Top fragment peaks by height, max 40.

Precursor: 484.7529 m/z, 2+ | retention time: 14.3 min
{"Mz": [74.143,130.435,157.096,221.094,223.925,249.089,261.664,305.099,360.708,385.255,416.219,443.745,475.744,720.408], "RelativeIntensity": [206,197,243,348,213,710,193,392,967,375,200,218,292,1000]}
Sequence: M(ox)TPTHPIR, 90%
Formula: C41H69N13O12S | Mass error: +0.3 ppm | Share of listed intensity explained: 70% | Bond coverage: 3 of 7 | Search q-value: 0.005 | Organism: Psylliodes chrysocephalus
Assignments:
y3: 385.255
y4 2+: 261.664
y6: 720.408
y6 2+: 360.708
b2: 249.089
a2: 221.094
prec-H2O 2+: 475.744

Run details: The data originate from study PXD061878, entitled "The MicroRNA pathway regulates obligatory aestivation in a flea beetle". organism=Psylliodes chrysocephalus. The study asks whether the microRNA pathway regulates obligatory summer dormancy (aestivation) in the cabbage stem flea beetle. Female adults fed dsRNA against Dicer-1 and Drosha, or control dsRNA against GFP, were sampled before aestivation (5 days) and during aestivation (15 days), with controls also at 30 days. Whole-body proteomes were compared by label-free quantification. Sample details: material: whole body, adult females (pool of 4). Peptides were generated by digestion with trypsin. MS2 spectra: HCD, acquired on Q Exactive.